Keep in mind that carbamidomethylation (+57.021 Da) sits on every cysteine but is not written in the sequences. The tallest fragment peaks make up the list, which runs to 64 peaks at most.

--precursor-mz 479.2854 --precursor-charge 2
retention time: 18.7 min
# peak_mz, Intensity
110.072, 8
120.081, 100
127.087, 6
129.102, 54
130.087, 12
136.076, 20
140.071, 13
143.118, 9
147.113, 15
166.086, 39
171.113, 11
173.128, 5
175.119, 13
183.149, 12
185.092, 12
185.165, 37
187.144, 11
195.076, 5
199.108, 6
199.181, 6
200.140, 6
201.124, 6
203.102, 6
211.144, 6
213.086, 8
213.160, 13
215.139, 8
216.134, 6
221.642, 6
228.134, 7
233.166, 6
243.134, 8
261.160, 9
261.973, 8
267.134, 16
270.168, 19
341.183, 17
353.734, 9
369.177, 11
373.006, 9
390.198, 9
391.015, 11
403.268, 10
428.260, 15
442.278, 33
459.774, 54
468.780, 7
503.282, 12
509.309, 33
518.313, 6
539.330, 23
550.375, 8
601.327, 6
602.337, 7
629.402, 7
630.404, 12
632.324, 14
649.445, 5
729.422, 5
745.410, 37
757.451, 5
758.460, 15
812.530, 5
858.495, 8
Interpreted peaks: 129.102 is y(1)-H2O, 130.087 is y(1)-NH3, 147.113 is y(1), 185.165 is a(2), 213.160 is b(2), 390.198 is y(3), 503.282 is y(4), 632.324 is y(5), 745.410 is y(6), 858.495 is y(7)
Possible sequences:
- VLLELNEK - high
PTMs: none | Elemental formula: C43H76N10O14 | Theoretical neutral mass: 956.5542 Da | Mass error: +2.1 ppm | Intensity explained: 23% | Bond coverage: 6 of 7 | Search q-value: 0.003 | Protein's organism: Saccharomyces cerevisiae | Precursor neutral mass: 956.556 Da | Peptide ends: one end was not made by the enzyme | Residues the ladder does not order: N6-E7

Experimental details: The analysed material came from Saccharomyces cerevisiae. Conditions of this sample: material: affinity-purified protein complexes from cell lysate; medium: YPD rich medium; time: grown to OD600 1.0; extract: anti-FLAG or IgG bead affinity purification, on-bead trypsin digest. For digestion, trypsin was used. Fragment spectra were generated by HCD and measured on Q Exactive HF.